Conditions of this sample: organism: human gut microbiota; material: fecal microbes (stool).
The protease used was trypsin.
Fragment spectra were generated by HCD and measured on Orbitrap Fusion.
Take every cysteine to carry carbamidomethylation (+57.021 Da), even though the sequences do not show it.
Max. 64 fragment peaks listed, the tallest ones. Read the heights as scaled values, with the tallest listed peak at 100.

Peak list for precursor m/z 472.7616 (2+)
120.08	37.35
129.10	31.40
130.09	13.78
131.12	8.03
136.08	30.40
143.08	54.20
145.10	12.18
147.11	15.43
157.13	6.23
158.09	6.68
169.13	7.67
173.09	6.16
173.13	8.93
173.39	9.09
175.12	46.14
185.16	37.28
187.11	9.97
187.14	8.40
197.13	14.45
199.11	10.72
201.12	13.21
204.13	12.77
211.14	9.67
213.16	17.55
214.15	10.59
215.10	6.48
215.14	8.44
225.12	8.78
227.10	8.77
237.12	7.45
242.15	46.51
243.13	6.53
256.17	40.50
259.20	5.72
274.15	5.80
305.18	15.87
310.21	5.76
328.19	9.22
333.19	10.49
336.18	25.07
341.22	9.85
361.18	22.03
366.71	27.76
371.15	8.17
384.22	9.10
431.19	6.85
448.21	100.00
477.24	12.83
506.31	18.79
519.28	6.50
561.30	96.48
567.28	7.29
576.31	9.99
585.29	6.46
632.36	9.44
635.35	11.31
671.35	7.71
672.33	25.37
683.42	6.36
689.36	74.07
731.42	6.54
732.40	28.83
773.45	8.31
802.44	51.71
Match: (+43.01)-VLQISGER
Certainty: highly likely
PTMs: carbamylation on the N-terminus
Elemental formula: C39H69N13O14
Explained intensity: 53%
Peak identities: b1 = 143.08; y1-17 = 158.09; internal IS-28 = 173.13; y1 = 175.12; internal IS = 201.12; internal LQ-28 = 214.15; internal LQ = 242.15; b2 = 256.17; y6-18^2 = 336.18; y3 = 361.18; b3 = 384.22; y4-17 = 431.19; y4 = 448.21; y5 = 561.30; y6-18 = 671.35; y6-17 = 672.33; y6 = 689.36; y7 = 802.44